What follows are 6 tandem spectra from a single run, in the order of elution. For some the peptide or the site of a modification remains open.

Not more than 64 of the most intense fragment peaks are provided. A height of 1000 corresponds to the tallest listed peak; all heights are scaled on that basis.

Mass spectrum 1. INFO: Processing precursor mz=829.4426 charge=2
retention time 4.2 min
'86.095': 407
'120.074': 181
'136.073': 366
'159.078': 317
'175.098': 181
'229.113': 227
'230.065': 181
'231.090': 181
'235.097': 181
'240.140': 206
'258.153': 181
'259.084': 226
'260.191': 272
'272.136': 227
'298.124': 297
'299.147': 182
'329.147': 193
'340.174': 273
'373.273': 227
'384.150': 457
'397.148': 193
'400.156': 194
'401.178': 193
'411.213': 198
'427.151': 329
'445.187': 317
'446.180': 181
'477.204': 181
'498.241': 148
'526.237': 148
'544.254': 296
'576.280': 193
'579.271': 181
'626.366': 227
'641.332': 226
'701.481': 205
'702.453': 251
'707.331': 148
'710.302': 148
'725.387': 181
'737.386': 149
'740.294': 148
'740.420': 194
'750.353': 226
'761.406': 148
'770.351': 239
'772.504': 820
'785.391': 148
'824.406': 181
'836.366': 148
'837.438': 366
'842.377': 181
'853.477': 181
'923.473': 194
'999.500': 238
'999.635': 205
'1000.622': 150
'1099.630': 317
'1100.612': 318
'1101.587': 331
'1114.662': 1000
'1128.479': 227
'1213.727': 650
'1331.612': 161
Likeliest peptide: EEWVNDIANLTLLK - probable
Modifications: none
Formula: C75H120N18O24
Precursor mass error: -1.0 ppm
Matched intensity: 20%
Backbone bonds with an ion: 4 of 13
Measured neutral mass: 1656.871 Da
Stretches of unproven order: E1-W3, D6-I7, A8-K14
Identified fragments: y7 at 772.504 | y9 at 1000.622 | y10 at 1114.662 | y11 at 1213.727 | b4-H2O at 526.237 | imm. L/I at 86.095

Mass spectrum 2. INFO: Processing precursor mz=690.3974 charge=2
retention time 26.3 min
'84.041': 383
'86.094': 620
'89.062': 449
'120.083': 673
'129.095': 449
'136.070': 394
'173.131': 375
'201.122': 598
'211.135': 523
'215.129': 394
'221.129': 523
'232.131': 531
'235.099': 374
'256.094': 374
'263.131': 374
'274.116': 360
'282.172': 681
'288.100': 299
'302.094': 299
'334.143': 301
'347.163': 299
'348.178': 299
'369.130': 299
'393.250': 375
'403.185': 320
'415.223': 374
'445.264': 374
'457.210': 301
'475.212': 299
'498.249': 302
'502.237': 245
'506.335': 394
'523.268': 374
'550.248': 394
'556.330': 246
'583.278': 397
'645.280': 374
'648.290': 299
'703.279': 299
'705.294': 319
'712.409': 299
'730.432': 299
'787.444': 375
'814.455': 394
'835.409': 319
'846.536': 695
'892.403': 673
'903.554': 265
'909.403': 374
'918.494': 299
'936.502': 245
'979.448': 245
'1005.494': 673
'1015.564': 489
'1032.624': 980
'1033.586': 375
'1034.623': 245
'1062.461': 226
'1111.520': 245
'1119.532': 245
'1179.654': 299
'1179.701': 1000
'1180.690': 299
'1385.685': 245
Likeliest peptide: SLFGENLLLFVK - uncertain or SLFGENLILFVK - uncertain
Mass alone cannot separate the I and L versions.
Measured neutral mass: 1378.780 Da
Identified fragments (best match): y3 at 393.250 | y4 at 506.335 | y7 at 846.536 | y9 at 1032.624 | y10 at 1179.654 | b2 at 201.122 | b6 at 648.290 | y9-NH3 at 1015.564 | a2 at 173.131 | imm. L/I at 86.094 | imm. F at 120.083

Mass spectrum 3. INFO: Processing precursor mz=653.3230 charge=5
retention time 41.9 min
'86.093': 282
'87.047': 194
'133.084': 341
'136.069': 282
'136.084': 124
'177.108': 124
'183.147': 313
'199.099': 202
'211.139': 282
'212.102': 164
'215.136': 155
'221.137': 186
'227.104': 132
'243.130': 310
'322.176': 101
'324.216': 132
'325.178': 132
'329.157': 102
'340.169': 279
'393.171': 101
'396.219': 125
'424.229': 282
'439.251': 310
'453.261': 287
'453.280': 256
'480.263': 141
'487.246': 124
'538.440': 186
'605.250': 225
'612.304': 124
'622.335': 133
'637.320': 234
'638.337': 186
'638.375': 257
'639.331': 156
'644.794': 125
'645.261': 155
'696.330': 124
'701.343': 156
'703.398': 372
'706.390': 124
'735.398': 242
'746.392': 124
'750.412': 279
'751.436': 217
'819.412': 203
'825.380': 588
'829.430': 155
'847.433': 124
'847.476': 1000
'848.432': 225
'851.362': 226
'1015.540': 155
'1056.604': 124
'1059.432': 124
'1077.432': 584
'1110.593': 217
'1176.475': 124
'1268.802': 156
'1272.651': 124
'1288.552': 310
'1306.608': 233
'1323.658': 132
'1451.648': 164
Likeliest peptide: NAPILELYPEMDGRFEDPNLTPLEVFDK - uncertain
Measured neutral mass: 3261.579 Da
Identified fragments: y5 at 637.320 | y6 at 750.412 | y7++ at 424.229 | b4 at 396.219 | b7 at 751.436 | y7-H2O at 829.430

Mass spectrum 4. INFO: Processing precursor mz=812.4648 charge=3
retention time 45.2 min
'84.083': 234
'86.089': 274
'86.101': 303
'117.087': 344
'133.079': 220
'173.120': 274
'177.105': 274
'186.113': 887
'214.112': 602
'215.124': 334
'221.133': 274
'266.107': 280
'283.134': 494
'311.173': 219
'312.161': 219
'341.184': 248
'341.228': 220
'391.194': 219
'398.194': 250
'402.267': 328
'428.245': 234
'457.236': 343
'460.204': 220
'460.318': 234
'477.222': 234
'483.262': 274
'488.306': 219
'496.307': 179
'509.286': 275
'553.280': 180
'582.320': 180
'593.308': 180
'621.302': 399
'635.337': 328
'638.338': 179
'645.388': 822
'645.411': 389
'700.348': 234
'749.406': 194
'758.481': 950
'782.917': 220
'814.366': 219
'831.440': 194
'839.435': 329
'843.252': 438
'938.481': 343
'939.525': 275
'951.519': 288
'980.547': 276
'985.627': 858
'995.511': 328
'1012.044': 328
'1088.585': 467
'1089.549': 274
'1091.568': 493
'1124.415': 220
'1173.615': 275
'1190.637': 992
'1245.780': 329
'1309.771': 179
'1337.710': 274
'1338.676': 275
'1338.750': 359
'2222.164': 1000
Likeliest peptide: GANTLIAHQGQVFINILGSVALAK - probable
Modifications: none
Formula: C110H183N31O31
Precursor mass error: +1.2 ppm
Matched intensity: 27%
Backbone bonds with an ion: 9 of 23
Measured neutral mass: 2434.373 Da
Stretches of unproven order: G1-L5, I6-Q11, G18-V20, A21-K24
Identified fragments: y4 at 402.267 | y7 at 645.388 | y8 at 758.481 | y10 at 985.627 | y12 at 1245.780 | b5 at 457.236 | b11 at 1091.568 | b12 at 1190.637 | b13 at 1337.710 | b15++ at 782.917 | b12-NH3 at 1173.615

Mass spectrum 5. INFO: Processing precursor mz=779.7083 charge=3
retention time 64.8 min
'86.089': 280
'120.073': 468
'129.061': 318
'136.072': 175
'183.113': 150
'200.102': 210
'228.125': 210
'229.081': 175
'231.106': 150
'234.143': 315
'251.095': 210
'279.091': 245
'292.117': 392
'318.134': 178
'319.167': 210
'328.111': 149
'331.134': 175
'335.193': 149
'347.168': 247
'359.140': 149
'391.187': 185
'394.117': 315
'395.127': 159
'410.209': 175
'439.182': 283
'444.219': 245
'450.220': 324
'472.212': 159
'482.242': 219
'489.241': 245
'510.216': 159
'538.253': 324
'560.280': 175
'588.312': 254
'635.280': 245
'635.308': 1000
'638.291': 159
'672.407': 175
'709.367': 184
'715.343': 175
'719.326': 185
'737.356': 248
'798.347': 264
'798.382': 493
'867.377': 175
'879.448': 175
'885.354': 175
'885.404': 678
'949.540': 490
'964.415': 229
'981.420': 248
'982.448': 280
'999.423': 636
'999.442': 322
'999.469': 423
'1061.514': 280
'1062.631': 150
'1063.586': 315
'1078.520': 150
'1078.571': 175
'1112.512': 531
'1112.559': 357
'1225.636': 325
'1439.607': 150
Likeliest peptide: GAAFYQVINNFINSYGQDTSK - secure
Modifications: none
Formula: C105H153N27O34
Precursor mass error: -1.8 ppm
Matched intensity: 33%
Backbone bonds with an ion: 13 of 20
Measured neutral mass: 2336.103 Da
Stretches of unproven order: G1-A3, Y5-Q6, I8-N10, G16-Q17, S20-K21
Identified fragments: y2 at 234.143 | y3 at 335.193 | y4 at 450.220 | y6 at 635.308 | y7 at 798.347 | y8 at 885.404 | y9 at 999.442 | y10 at 1112.512 | b3 at 200.102 | b4 at 347.168 | b6 at 638.291 | b7 at 737.356 | b10 at 1078.520 | y8-H2O at 867.377 | y9-H2O at 981.420 | b10-NH3 at 1061.514 | a7 at 709.367 | int. INNF at 489.241

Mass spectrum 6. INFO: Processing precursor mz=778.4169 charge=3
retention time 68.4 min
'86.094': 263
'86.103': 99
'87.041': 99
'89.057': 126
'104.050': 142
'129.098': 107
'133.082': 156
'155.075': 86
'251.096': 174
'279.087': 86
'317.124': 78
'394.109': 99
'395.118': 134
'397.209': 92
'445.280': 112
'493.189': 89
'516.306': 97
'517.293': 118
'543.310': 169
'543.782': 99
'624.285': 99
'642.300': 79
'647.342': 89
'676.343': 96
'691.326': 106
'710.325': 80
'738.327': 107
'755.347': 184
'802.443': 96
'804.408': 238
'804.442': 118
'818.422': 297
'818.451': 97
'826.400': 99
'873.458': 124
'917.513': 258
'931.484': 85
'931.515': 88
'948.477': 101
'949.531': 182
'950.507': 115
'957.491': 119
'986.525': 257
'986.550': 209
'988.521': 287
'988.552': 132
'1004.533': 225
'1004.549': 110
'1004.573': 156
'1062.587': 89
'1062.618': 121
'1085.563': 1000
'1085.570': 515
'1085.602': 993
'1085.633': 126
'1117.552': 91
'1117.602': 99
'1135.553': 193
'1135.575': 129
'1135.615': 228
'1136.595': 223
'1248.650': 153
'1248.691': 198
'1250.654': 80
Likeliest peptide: KLGSMSSLISMIPGLGNMANALK - secure
Modifications: none
Formula: C100H177N27O30S3
Precursor mass error: -1.2 ppm
Matched intensity: 36%
Backbone bonds with an ion: 11 of 22
Measured neutral mass: 2332.229 Da
Stretches of unproven order: K1-L8, G16-N17, N20-K23
Identified fragments: y4 at 445.280 | y5 at 516.306 | y6 at 647.342 | y8 at 818.422 | y9 at 931.515 | y10 at 988.521 | y11 at 1085.570 | b8 at 804.442 | b9 at 917.513 | b10 at 1004.549 | b11 at 1135.575 | b12 at 1248.650 | b10-H2O at 986.525 | b22-NH3++ at 1085.563 | imm. L/I at 86.094 | imm. M at 104.050

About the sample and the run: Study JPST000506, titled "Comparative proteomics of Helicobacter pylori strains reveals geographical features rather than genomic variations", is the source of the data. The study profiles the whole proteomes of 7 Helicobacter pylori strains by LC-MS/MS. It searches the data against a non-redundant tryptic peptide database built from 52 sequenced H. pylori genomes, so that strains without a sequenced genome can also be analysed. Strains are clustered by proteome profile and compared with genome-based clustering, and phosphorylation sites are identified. Recorded for this sample: organism: Helicobacter pylori. The sample was digested using trypsin.